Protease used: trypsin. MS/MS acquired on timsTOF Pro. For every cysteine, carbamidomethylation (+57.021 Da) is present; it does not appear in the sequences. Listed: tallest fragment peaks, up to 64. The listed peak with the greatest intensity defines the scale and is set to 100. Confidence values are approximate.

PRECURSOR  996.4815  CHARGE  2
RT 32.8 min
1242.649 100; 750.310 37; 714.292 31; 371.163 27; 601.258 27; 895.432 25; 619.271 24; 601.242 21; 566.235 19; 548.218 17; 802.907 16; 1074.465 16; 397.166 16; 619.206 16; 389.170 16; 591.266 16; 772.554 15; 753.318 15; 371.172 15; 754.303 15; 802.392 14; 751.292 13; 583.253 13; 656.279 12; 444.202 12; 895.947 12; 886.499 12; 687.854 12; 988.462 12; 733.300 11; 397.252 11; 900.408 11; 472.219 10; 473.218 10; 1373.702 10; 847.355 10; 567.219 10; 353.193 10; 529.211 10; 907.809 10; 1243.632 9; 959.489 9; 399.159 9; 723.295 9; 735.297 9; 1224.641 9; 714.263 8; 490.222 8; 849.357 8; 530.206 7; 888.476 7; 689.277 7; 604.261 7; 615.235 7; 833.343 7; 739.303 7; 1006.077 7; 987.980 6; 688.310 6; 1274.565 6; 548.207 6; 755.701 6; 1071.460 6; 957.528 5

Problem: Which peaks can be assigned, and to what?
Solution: 397.252 = y3; 886.499 = y8; 957.528 = y9; 1242.649 = y12; 1373.702 = y13; 802.392 = y15^2+; 895.432 = y16^2+; 490.222 = b4; 619.271 = b5; 750.310 = b6; 847.355 = b7; 1224.641 = y12-H2O; 371.172 = b3-H2O; 472.219 = b4-H2O; 601.258 = b5-H2O; 987.980 = precursor-NH3^2+; 444.202 = internal-PSTAS

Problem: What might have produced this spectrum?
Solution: TTWTEMPSTASTLSTIHK
Match probability: 99%
Other possibilities: -

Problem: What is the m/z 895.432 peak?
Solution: m/z 895.432: y16^2+, the last 16 residues (WTEMPSTASTLSTIHK), charge 2+.

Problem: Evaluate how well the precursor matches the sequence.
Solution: The theoretical value, m/z 996.4908, yields a relative error of -9.3 ppm.